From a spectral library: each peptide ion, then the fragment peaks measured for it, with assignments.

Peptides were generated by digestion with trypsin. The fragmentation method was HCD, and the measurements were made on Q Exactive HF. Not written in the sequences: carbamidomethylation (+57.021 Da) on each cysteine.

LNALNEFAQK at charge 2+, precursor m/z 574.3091
120.081 = 44 (imm F)
127.962 = 4
129.102 = 18 (y1-H2O)
130.086 = 5 (y1-NH3)
136.075 = 26
143.118 = 7
147.113 = 10 (y1)
152.107 = 5
155.082 = 4
158.092 = 4 (int. NA-CO)
171.112 = 4
175.118 = 8
183.113 = 6
186.087 = 6 (int. NA)
200.139 = 6 (a2)
211.107 = 6 (b2-NH3)
228.134 = 51 (b2)
254.149 = 6
258.143 = 6 (y2-NH3)
273.133 = 6
283.144 = 20
299.171 = 35 (b3)
301.127 = 5
302.084 = 52
346.206 = 8 (y3)
361.198 = 100
367.233 = 21
414.214 = 4
438.612 = 4
460.286 = 5
493.276 = 6 (y4)
504.033 = 4
529.319 = 6
547.271 = 7
622.317 = 8 (y5)
646.366 = 6
712.408 = 4
736.370 = 53 (y6)
737.352 = 7
754.466 = 5
838.378 = 18
849.453 = 28 (y7)
902.450 = 9
920.480 = 26 (y8)
1034.519 = 16 (y9)
1045.509 = 5
1048.499 = 8
Posterior probability: 99%

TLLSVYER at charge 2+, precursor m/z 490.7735
101.072 = 5
136.076 = 2 (imm Y)
142.123 = 1
143.118 = 1
175.119 = 8 (y1)
187.144 = 100 (a2)
199.181 = 1
201.124 = 4 (int. LS)
215.116 = 1
215.139 = 39 (b2)
272.316 = 1
282.181 = 1
302.091 = 7
328.222 = 3 (b3)
450.199 = 3 (y3-NH3)
467.224 = 8 (y3)
566.292 = 11 (y4)
653.325 = 52 (y5)
748.397 = 1 (y6-H2O)
766.409 = 74 (y6)
879.492 = 1 (y7)
964.809 = 1
Posterior probability: 99%

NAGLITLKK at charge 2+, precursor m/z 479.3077
113.071 = 10
120.081 = 30
129.102 = 35 (y1-H2O)
130.087 = 6 (y1-NH3)
131.082 = 6
136.076 = 12
141.066 = 24
141.104 = 2
143.118 = 3
147.113 = 27 (y1)
158.092 = 88 (a2)
159.076 = 4
169.060 = 6 (b2-NH3)
169.432 = 2
173.129 = 2
175.119 = 10
185.613 = 3
186.088 = 75 (b2)
213.407 = 3
215.138 = 3 (int. IT)
217.137 = 4
242.150 = 5 (int. AGL)
242.187 = 5 (int. LK)
243.109 = 35 (b3)
257.196 = 4 (y2-H2O)
275.208 = 19 (y2)
276.540 = 2
279.970 = 25
284.197 = 3 (int. GLI)
302.069 = 11
302.110 = 6
310.211 = 3
339.167 = 4 (b4-NH3)
356.192 = 13 (b4)
367.233 = 4
385.244 = 10 (int. GLIT)
386.769 = 12 (y7++)
388.292 = 10 (y3)
422.288 = 17 (y8++)
427.279 = 11
461.793 = 3
470.796 = 12 (parent-NH3++)
489.340 = 31 (y4)
536.297 = 4
587.324 = 3
602.425 = 44 (y5)
629.377 = 3
631.529 = 3
632.938 = 3
651.319 = 10
715.506 = 13 (y6)
734.390 = 6
772.528 = 100 (y7)
798.390 = 11
843.565 = 12 (y8)
853.552 = 27
Posterior probability: 99%

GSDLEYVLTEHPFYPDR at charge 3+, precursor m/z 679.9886
110.071 = 20 (imm H)
120.081 = 19 (imm F)
136.076 = 13 (imm Y)
175.119 = 23 (y1)
199.072 = 17
201.123 = 22
212.104 = 10
227.066 = 14
242.077 = 55 (b3-H2O)
260.088 = 53 (b3)
263.140 = 14 (int. YV)
271.138 = 11
302.090 = 90
343.124 = 13
387.199 = 19 (y3)
486.148 = 14
505.245 = 15 (int. PFYP)
594.791 = 14
623.330 = 53
636.338 = 13
637.808 = 22 (y10++)
647.883 = 19
715.373 = 12
717.859 = 15
768.873 = 50 (y12++)
794.388 = 100 (y6)
795.401 = 17
824.913 = 13
833.402 = 20 (y13++)
904.463 = 24
931.443 = 38 (y7)
Posterior probability: 99%